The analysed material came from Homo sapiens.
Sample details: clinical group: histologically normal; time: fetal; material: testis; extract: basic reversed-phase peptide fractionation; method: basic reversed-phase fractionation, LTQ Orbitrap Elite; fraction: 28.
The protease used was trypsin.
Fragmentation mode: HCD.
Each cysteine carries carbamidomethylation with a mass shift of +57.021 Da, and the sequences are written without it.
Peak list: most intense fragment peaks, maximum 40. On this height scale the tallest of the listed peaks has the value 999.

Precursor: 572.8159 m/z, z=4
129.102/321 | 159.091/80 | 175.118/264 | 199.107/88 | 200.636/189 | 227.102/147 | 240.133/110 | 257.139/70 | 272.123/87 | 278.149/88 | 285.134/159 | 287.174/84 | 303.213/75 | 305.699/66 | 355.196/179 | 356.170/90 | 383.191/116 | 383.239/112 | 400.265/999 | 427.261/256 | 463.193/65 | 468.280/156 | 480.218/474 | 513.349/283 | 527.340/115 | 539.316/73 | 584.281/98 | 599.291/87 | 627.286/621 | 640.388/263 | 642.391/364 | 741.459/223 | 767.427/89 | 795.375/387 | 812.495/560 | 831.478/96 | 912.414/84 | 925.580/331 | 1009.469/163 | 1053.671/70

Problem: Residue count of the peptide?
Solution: Length: 20 residues.

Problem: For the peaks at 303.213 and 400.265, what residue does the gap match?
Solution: With a residue mass of 97.053, proline (P) matches the gap of 97.052.

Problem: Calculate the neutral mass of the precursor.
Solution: Using (m/z − 1.00728) × 4, the mass is 2287.234 Da.

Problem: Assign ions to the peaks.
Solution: y1 +R 175.118; y2 +K 303.213; y3 +P 400.265; y3(2+) 200.636; y4 +I 513.349; y5 +E 642.391; y6 +V 741.459; y7 +A 812.495; y8 +I 925.580; y9 +K 1053.671; y9(2+) 527.340; y11(2+) +PE 640.388; y11(3+) 427.261; y15(2+) 831.478; b2 +[+43.0058]-DL 272.123; b4 +AH 480.218; b5 +F 627.286; b7 +PA 795.375; b9 +VD 1009.469; y3-NH3 383.239; a5 599.291; int PE-CO 199.107; int PE 227.102; int HF-CO 257.139; int HF 285.134; int PEK 355.196; int AHF 356.170; int PAVD 383.191; int PEKI 468.280; int PEKIA 539.316

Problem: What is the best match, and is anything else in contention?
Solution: [+43.0058]-DLAHFPAVDPEKIAVEIPKR
Confidence in the match: 99%

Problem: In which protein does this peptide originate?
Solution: Protein O-glucosyltransferase 2 (POGLUT2, Q6UW63), residues 163 to 182.

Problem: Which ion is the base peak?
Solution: Ion y3 is the peak at m/z 400.265: the last 3 residues (PKR), charge 1+.